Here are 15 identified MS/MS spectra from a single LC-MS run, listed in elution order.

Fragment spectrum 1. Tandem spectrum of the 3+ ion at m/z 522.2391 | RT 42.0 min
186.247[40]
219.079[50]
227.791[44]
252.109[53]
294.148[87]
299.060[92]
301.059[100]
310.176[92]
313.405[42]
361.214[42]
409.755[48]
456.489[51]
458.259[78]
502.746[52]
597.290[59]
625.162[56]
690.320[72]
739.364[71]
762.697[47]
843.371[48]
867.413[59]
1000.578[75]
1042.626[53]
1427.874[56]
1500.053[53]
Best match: EGPYNHQAADTAYK
Posterior probability: 0.90
Lower-ranked matches: -
Modifications: none
Calculated monoisotopic mass: 1563.6954 Da
Precursor mass error: +0.1 ppm
Backbone bonds with an ion: 4 of 13
From protein: DsrE protein (dsrE, Q8KE37)
Ion assignments: 310.18 = y2; 739.36 = y7; 597.29 = y5; 502.75 = y9^2

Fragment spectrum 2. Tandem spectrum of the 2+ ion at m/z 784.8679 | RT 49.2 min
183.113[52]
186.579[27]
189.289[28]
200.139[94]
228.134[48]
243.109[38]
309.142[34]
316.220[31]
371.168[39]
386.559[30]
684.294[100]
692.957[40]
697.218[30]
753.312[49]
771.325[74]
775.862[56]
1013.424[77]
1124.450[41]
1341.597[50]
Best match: QVSLQNQSPSEHAGS
Posterior probability: 0.90
Lower-ranked matches: -
Modifications: none
Calculated monoisotopic mass: 1567.7227 Da
Precursor mass error: -0.9 ppm
Backbone bonds with an ion: 5 of 14
From protein: GTPase Obg (obg, Q8KAF0)
Ion assignments: 684.29 = y7; 200.14 = a2; 1013.42 = y10; 771.33 = y8; 775.86 = precursor-18^2; 1341.60 = y13; 753.31 = y8-18; 228.13 = b2; 1124.45 = y11-17; 371.17 = y4; 243.11 = int QN

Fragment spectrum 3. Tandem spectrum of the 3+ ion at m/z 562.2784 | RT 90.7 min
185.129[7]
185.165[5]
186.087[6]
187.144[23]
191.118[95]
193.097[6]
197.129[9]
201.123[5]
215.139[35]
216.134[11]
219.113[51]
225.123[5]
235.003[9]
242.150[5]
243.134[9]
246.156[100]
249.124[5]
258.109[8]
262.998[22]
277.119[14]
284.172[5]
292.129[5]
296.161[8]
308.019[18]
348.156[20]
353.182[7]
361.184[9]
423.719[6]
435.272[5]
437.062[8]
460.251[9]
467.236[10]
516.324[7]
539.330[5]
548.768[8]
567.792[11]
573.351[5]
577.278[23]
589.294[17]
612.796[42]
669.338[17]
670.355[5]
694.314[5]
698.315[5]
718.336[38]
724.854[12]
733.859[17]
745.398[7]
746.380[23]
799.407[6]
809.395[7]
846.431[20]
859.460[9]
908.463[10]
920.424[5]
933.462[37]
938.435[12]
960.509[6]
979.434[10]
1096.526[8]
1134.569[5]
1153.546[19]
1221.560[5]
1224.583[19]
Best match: AFEIAGYSKEEVDAR
Posterior probability: 0.99
Lower-ranked matches: -
Modifications: none
Calculated monoisotopic mass: 1683.8104 Da
Precursor mass error: +1.8 ppm
Backbone bonds with an ion: 12 of 14
From protein: Aspartate--tRNA(Asp/Asn) ligase (aspS, Q8KCT7)
Ion assignments: 246.16 = y2; 191.12 = a2; 219.11 = b2; 612.80 = y11^2; 718.34 = y6; 933.46 = y8; 215.14 = int EI-28; 577.28 = y10^2; 846.43 = y7; 348.16 = b3; 1224.58 = y11; 1153.55 = y10; 669.34 = y12^2; 589.29 = b6; 733.86 = y13^2; 277.12 = int FE; 724.85 = y13-18^2; 216.13 = int SK; 467.24 = y8^2; 243.13 = int EI; 361.18 = y3; 460.25 = y4; 548.77 = b10^2; 1096.53 = b10; 185.13 = int IA; 423.72 = y7^2; 292.13 = int AGY; 242.15 = int IAG; 249.12 = int FE-28; 225.12 = int EI-18

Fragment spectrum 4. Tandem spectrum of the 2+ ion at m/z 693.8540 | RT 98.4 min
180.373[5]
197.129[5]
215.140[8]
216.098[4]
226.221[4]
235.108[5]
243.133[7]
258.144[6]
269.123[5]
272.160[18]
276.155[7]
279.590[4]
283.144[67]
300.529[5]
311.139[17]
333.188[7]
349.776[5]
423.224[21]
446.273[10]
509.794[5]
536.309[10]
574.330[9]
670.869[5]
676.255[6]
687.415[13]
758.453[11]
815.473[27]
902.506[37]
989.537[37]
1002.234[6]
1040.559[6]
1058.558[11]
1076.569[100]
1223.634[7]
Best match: YFSSSGALQLSAR
Posterior probability: 0.99
Lower-ranked matches: -
Modifications: none
Calculated monoisotopic mass: 1385.6939 Da
Precursor mass error: -0.3 ppm
Backbone bonds with an ion: 10 of 12
From protein: magnesium chelatase (CT1955, H2VFJ5)
Ion assignments: 1076.57 = y11; 283.14 = a2; 989.54 = y10; 902.51 = y9; 815.47 = y8; 272.16 = int LSA; 311.14 = b2; 687.42 = y6; 1058.56 = y11-18; 758.45 = y7; 446.27 = y4; 574.33 = y5; 333.19 = y3; 1223.63 = y12; 235.11 = int FS; 216.10 = int SGA

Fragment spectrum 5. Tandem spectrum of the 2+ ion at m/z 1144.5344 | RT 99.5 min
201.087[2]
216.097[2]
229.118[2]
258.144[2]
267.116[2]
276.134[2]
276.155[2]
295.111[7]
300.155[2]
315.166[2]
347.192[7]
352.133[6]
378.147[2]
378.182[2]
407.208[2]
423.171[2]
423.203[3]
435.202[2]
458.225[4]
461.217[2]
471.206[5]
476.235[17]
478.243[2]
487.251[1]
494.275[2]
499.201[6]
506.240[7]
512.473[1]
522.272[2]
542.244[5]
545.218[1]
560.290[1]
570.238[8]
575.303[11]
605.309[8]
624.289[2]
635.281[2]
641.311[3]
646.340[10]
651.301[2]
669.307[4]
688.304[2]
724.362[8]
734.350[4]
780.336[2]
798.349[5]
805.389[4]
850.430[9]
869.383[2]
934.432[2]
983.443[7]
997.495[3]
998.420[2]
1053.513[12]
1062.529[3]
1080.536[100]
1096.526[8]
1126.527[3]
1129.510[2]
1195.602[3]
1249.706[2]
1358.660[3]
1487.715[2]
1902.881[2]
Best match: NTVATGEQEYVISGDGYVTER
Posterior probability: 0.90
Lower-ranked matches: -
Modifications: none
Calculated monoisotopic mass: 2287.0604 Da
Precursor mass error: -2.7 ppm
Backbone bonds with an ion: 9 of 20
From protein: Uncharacterized RNA methyltransferase CT0009 (CT0009, Q8KGF9)
Ion assignments: 1096.53 = y10; 724.36 = y6; 983.44 = y9; 1195.60 = y11; 1358.66 = y12; 1902.88 = y17; 216.10 = b2; 315.17 = b3; 487.25 = b5

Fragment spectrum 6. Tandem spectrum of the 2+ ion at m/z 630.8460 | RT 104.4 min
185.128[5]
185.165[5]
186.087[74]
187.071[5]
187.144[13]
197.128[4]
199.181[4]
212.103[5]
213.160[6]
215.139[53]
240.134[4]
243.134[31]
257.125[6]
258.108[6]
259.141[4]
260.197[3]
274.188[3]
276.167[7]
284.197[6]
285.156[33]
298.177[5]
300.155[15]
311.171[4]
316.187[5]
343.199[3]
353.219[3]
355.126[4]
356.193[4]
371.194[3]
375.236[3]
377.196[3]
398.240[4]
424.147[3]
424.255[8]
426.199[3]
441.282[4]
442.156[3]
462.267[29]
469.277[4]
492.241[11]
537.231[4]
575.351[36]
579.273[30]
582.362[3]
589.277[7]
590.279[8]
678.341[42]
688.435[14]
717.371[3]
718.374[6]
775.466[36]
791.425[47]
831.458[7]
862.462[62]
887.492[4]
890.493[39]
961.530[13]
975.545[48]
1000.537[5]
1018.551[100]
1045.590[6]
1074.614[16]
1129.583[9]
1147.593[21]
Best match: LEGADSLISVTR
Posterior probability: 0.99
Lower-ranked matches: -
Modifications: none
Calculated monoisotopic mass: 1259.6721 Da
Precursor mass error: +4.2 ppm
Backbone bonds with an ion: 10 of 11
From protein: Acylneuraminate cytidylyltransferase (neuA, Q8KDA1)
Ion assignments: 1018.55 = y10; 215.14 = a2; 890.49 = y8; 775.47 = y7; 575.35 = y5; 243.13 = b2; 462.27 = y4; 1147.59 = y11; 300.16 = b3; 688.44 = y6; 961.53 = y9; 1129.58 = y11-18; 276.17 = y2; 258.11 = int EGA; 1000.54 = y10-18; 187.07 = int EG; 259.14 = y2-17; 371.19 = b4; 343.20 = a4; 375.24 = y3

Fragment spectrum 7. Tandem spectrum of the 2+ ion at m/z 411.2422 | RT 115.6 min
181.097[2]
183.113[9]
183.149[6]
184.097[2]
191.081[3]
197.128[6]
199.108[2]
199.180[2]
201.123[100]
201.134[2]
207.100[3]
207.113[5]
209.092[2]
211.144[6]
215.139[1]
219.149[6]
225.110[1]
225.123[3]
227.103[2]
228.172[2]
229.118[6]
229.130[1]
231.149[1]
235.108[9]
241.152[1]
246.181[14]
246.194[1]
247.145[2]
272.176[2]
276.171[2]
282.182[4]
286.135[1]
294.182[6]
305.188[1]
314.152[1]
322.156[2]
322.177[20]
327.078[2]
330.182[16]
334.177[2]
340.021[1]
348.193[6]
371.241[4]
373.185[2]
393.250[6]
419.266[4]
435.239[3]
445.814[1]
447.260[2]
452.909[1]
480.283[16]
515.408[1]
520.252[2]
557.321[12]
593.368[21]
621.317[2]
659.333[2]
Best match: DIISFVK
Posterior probability: 0.95
Lower-ranked matches: -
Modifications: none
Calculated monoisotopic mass: 820.4695 Da
Precursor mass error: +0.5 ppm
Backbone bonds with an ion: 4 of 6
From protein: Uncharacterized protein (CT1311, Q8KCU9)
Ion assignments: 201.12 = a2; 593.37 = y5; 480.28 = y4; 330.18 = int ISF-18; 246.18 = y2; 235.11 = int SF; 393.25 = y3; 219.15 = int FV-28; 229.12 = b2; 348.19 = int ISF; 207.11 = int SF-28; 334.18 = int SFV; 247.15 = int FV; 228.17 = y2-18; 447.26 = int ISFV

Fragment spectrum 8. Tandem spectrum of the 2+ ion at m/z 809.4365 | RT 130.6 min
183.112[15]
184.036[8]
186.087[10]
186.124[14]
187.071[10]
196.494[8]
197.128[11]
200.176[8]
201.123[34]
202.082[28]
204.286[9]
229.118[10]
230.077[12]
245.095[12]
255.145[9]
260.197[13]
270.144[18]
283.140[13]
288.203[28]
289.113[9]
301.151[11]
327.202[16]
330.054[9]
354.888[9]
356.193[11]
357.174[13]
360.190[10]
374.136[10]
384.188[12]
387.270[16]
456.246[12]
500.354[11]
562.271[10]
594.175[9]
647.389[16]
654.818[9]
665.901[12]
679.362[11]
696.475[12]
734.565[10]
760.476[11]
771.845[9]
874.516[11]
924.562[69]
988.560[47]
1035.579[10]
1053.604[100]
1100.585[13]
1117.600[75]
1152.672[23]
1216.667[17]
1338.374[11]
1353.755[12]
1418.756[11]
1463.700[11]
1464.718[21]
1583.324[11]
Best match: LSSNVENNLM(+15.99)LVIR
Posterior probability: 0.99
Lower-ranked matches: -
Modifications: oxidation on M10
Calculated monoisotopic mass: 1616.8556 Da
Precursor mass error: +1.8 ppm
Backbone bonds with an ion: 10 of 13
From protein: Transcriptional regulator, putative (CT0903, Q8KDZ1)
Ion assignments: 1053.60 = y9-64; 1117.60 = y9; 924.56 = y8-64; 988.56 = y8; 201.12 = b2; 288.20 = y2; 1152.67 = y10-64; 270.14 = b3-18; 1216.67 = y10; 387.27 = y3; 647.39 = y5; 183.11 = b2-18; 283.14 = int SNV-18; 384.19 = b4-18; 696.48 = y6-64; 301.15 = int SNV; 500.35 = y4; 760.48 = y6; 874.52 = y7; 289.11 = int SSN

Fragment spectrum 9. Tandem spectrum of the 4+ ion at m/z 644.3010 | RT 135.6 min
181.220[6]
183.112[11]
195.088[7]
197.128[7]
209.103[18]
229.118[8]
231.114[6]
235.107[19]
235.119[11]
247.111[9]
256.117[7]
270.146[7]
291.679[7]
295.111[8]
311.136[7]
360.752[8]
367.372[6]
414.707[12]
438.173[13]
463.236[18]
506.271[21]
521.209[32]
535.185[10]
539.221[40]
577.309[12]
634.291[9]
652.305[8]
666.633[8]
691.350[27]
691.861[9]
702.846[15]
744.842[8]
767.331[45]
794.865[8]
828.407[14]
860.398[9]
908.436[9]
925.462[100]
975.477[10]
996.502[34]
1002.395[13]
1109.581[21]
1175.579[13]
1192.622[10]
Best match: HADNTIDFQEFM(+15.99)IAPHNAPSFR
Posterior probability: 0.99
Lower-ranked matches: -
Modifications: oxidation on M12
Calculated monoisotopic mass: 2573.1758 Da
Precursor mass error: -0.3 ppm
Backbone bonds with an ion: 12 of 21
From protein: Enolase 1 (eno1, Q8KB35)
Ion assignments: 925.46 = y8; 767.33 = b7; 539.22 = b5; 996.50 = y9; 521.21 = b5-18; 691.35 = y6; 1109.58 = y10; 506.27 = y4; 235.11 = int SF; 463.24 = y8^2; 209.10 = b2; 828.41 = y7; 438.17 = b4; 577.31 = y5; 414.71 = y7^2; 235.12 = int PH; 1192.62 = y11-64; 908.44 = y8-17; 634.29 = b6-18; 229.12 = int ID; 652.31 = b6; 295.11 = int FM(+15.99); 666.63 = b17^3

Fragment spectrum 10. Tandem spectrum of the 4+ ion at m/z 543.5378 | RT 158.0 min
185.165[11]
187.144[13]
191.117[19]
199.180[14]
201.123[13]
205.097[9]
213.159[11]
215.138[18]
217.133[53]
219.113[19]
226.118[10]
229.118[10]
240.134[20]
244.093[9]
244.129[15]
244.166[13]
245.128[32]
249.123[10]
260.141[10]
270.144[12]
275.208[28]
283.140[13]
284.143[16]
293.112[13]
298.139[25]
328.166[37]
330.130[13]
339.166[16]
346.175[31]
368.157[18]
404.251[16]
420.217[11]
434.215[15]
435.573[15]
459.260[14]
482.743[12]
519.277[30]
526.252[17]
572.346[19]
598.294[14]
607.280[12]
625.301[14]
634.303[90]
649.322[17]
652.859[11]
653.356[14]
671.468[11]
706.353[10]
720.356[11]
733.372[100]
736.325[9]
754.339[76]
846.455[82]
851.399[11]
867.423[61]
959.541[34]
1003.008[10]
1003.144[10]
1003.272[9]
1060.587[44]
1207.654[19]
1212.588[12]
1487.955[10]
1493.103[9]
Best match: FADKYELPFTLLVDDEKK
Posterior probability: 0.99
Lower-ranked matches: -
Modifications: none
Calculated monoisotopic mass: 2170.1198 Da
Precursor mass error: +1.1 ppm
Backbone bonds with an ion: 13 of 17
From protein: thioredoxin-dependent peroxiredoxin (bcp-1, Q8KEM5)
Ion assignments: 733.37 = y6; 634.30 = y5; 846.46 = y7; 754.34 = b6; 867.42 = b7; 1060.59 = y9; 328.17 = int PFT-18; 959.54 = y8; 245.13 = y6^3; 346.18 = int PFT; 519.28 = y4; 275.21 = y2; 572.35 = int PFTLL; 191.12 = a2; 219.11 = b2; 1207.65 = y10; 215.14 = int TL; 404.25 = y3; 435.57 = y11^3; 244.13 = int DK; 434.22 = b7^2; 459.26 = int LPFT; 625.30 = b5; 653.36 = y11^2 M+1; 293.11 = int YE; 187.14 = int TL-28; 330.13 = int VDD; 482.74 = b8^2; 1212.59 = b10; 185.17 = int LV-28; 213.16 = int LV; 652.86 = y11^2; 260.14 = y4^2; 249.12 = int FT; 736.33 = b6-18

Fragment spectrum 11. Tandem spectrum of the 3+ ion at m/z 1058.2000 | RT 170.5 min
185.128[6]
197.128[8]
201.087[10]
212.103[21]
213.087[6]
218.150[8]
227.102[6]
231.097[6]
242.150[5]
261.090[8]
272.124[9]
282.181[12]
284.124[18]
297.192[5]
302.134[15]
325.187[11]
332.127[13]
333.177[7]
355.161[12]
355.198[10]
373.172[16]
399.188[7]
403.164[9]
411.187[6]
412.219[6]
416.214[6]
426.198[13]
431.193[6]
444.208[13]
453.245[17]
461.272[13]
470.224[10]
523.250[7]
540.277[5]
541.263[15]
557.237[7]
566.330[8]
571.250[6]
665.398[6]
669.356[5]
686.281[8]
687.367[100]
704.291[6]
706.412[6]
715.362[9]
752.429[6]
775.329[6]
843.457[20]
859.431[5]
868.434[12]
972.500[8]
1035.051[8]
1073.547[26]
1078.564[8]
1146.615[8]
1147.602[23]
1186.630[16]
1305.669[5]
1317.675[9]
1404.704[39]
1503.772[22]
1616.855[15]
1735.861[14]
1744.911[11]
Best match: ATEAAMEALESPNIQLVSMITEGVPEKDAK
Posterior probability: 0.99
Lower-ranked matches: -
Modifications: none
Calculated monoisotopic mass: 3171.5679 Da
Precursor mass error: +3.2 ppm
Backbone bonds with an ion: 20 of 29
From protein: Citrate lyase, subunit2 (CT1088, Q8KDG2)
Ion assignments: 687.37 = y6; 1404.70 = y13; 1073.55 = y10; 1503.77 = y14; 212.10 = int PN; 843.46 = y8; 284.12 = b3-18; 453.25 = int PNIQ; 373.17 = b4; 1186.63 = y11; 1616.86 = y15; 302.13 = b3; 541.26 = int PEKDA; 426.20 = b5-18; 444.21 = b5; 461.27 = y4; 332.13 = int AME; 355.16 = b4-18; 1744.91 = y16; 325.19 = int PNI; 201.09 = int EA; 355.20 = int PEK; 470.22 = int PEKD; 403.16 = int EAAM; 1317.68 = y12; 272.12 = int EAA; 972.50 = y9; 566.33 = int PNIQL; 686.28 = b7-18; 1078.56 = y20^2; 218.15 = y2; 1035.05 = y19^2; 197.13 = int VP; 261.09 = int ME; 557.24 = b6-18; 333.18 = y3; 231.10 = int TE; 775.33 = b8; 227.10 = int PE; 185.13 = int AL; 416.21 = a5; 412.22 = int SPNI; 213.09 = int TE-18; 665.40 = int PNIQLV; 704.29 = b7; 669.36 = y6-18; 242.15 = int IQ

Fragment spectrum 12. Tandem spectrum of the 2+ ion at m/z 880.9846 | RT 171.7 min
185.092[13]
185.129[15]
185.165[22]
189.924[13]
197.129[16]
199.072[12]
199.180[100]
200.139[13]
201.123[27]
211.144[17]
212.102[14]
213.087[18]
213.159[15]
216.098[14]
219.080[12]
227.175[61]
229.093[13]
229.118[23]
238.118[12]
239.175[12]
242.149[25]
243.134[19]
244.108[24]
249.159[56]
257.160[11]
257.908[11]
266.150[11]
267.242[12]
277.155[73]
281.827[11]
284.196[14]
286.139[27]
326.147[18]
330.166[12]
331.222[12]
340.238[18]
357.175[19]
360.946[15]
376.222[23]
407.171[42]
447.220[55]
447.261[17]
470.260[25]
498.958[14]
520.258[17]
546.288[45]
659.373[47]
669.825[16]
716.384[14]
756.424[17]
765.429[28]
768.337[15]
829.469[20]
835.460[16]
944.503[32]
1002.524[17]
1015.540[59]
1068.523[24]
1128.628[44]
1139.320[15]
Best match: LIYGWLADGIIVNADK
Posterior probability: 0.99
Lower-ranked matches: -
Modifications: none
Calculated monoisotopic mass: 1759.9509 Da
Precursor mass error: +2.1 ppm
Backbone bonds with an ion: 9 of 15
From protein: Glycosyl transferase (CT0225, Q8KFU6)
Ion assignments: 199.18 = a2; 227.18 = b2; 1015.54 = y10; 447.22 = y4; 659.37 = y6; 546.29 = y5; 1128.63 = y11; 407.17 = int YGW; 944.50 = y9; 286.14 = int DGI; 829.47 = y8; 357.18 = int LADG; 520.26 = int IYGW; 447.26 = b4; 284.20 = int GII

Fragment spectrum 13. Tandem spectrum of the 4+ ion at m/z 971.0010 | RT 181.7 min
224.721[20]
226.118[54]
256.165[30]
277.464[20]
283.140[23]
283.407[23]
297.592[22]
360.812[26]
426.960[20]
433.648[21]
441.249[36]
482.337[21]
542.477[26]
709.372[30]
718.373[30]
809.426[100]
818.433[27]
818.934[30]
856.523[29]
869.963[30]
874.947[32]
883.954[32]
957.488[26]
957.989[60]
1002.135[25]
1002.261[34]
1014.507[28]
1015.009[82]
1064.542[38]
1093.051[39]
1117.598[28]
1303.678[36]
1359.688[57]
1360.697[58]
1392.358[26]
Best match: GVVFDQGRPIGHATVTMFNVGPQLGGQSFSEIIFFK
Posterior probability: 0.90
Lower-ranked matches: -
Modifications: none
Calculated monoisotopic mass: 3879.9771 Da
Precursor mass error: -0.6 ppm
Backbone bonds with an ion: 9 of 35
From protein: Ysc84 actin-binding domain-containing protein (CT2216, Q8KAE7)
Ion assignments: 809.43 = b16-18^2; 1360.70 = y12 M+1; 1359.69 = y12; 441.25 = y3; 883.95 = b17^2; 874.95 = b17-18^2; 256.17 = b3; 718.37 = b14^2; 709.37 = b14-18^2; 818.93 = b16^2 M+1; 1014.51 = b19^2; 1117.60 = y9; 818.43 = b16^2; 957.49 = b18^2; 283.14 = int GPQ

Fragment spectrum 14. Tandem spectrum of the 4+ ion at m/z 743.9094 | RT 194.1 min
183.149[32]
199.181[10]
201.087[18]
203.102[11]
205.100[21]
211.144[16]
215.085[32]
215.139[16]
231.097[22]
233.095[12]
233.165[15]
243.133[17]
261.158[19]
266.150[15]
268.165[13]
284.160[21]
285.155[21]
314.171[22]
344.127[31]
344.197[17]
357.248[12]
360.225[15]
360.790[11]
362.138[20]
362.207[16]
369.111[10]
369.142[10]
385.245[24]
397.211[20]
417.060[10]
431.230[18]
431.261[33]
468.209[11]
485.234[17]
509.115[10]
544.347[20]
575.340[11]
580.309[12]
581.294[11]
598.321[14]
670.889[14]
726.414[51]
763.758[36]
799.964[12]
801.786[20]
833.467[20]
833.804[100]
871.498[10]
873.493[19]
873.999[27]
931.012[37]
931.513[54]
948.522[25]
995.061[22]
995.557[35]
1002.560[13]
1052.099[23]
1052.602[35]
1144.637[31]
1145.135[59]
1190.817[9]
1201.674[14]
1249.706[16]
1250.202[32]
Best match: MTELPLGELKDFLQSLRPSEILISSR
Posterior probability: 0.90
Lower-ranked matches: -
Modifications: none
Calculated monoisotopic mass: 2971.6052 Da
Precursor mass error: +1.1 ppm
Backbone bonds with an ion: 9 of 25
From protein: DNA mismatch repair protein MutS (mutS, Q8KCC0)
Ion assignments: 1145.14 = y20^2 M+1; 931.51 = y16^2 M+1; 931.01 = y16^2; 995.56 = y17^2 M+1; 215.09 = b2-18; 1250.20 = y22^2 M+1; 344.13 = b3-18; 1144.64 = y20^2; 874.00 = y15^2 M+1; 995.06 = y17^2; 205.10 = a2; 833.47 = y22^3; 362.14 = b3; 873.49 = y15^2; 1249.71 = y22^2; 670.89 = y12-17^2; 268.17 = int PLG; 799.96 = y14^2; 233.10 = b2; 575.34 = y5

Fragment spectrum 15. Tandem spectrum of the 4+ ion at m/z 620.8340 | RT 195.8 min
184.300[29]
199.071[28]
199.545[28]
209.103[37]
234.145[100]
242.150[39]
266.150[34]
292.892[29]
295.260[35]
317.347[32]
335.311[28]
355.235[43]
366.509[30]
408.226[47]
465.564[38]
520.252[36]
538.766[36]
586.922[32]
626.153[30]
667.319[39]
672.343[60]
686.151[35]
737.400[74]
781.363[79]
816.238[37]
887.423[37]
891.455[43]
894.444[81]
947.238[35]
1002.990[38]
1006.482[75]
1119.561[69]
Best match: AHPDVFNILLQILDDGRLTDSK
Posterior probability: 0.90
Lower-ranked matches: -
Modifications: none
Calculated monoisotopic mass: 2479.3071 Da
Precursor mass error: -0.1 ppm
Backbone bonds with an ion: 10 of 21
From protein: Probable chaperone protein ClpB 1 (clpB1, Q8KG79)
Ion assignments: 234.15 = y2; 894.44 = b8; 781.36 = b7; 1006.48 = y9; 737.40 = y13^2; 1119.56 = y10; 672.34 = y12-17^2; 355.24 = int LLQ; 891.46 = y8; 242.15 = int LQ; 667.32 = b6; 209.10 = b2; 520.25 = b5

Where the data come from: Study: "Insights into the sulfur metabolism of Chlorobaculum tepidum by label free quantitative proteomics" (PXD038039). In terms of species, the sample is from Chlorobaculum tepidum TLS. Label-free proteomics of the green sulfur bacterium Chlorobaculum tepidum at different metabolic states: sulfur production (10 h), start (20 h) and end (40 h) of sulfur consumption after incubation. Whole cell lysates and purified extracellular sulfur globules were analysed. Conditions of this sample: material: whole cell lysate; time: 20 hours post incubation. The peptides result from digestion with trypsin. Acquired with HCD fragmentation.